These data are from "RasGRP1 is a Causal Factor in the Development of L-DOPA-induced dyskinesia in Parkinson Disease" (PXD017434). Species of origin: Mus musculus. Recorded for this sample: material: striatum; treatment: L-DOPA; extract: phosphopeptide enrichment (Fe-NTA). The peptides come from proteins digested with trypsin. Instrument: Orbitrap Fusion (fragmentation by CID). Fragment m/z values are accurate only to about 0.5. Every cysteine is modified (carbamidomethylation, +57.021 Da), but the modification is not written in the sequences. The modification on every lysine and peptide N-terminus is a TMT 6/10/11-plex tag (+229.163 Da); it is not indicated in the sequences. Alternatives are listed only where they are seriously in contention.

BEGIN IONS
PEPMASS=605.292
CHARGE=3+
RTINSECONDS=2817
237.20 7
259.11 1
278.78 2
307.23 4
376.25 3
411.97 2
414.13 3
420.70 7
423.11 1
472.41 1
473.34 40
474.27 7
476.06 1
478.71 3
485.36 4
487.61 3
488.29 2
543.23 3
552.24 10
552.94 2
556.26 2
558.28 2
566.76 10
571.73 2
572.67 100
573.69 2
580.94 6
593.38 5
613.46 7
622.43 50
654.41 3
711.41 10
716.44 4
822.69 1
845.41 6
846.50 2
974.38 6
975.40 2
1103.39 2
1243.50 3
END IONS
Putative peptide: AEGAGTEEEGT(ph)PK
Confidence in the match: 99%
Monoisotopic mass: 1812.8548 Da
Bond coverage: 8 of 12
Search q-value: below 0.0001
Protein match: Brain acid soluble protein 1 (Basp1, Q91XV3)
Protein positions: 26-38
Measured neutral mass: 1812.854 Da
Order taken from the database: A1-A4, G5-T6
Assigned peaks: [(572.67, "parent-98^3+"), (622.43, "b11-98^2+"), (473.34, "y2"), (552.24, "b9^2+"), (711.41, "y4"), (613.46, "y4-98"), (474.27, "y2 isotope"), (237.20, "y2^2+"), (420.70, "y5^2+"), (845.41, "b7"), (580.94, "b10^2+"), (974.38, "b8"), (307.23, "y4-98^2+"), (485.36, "y6^2+"), (716.44, "b6"), (543.23, "b9-18^2+"), (376.25, "y1"), (654.41, "y3"), (414.13, "b7-18^2+"), (478.71, "b8-18^2+"), (1243.50, "b11-98"), (556.26, "y3-98"), (558.28, "b4"), (1103.39, "b9"), (278.78, "y3-98^2+"), (975.40, "b8 isotope"), (846.50, "b7 isotope")]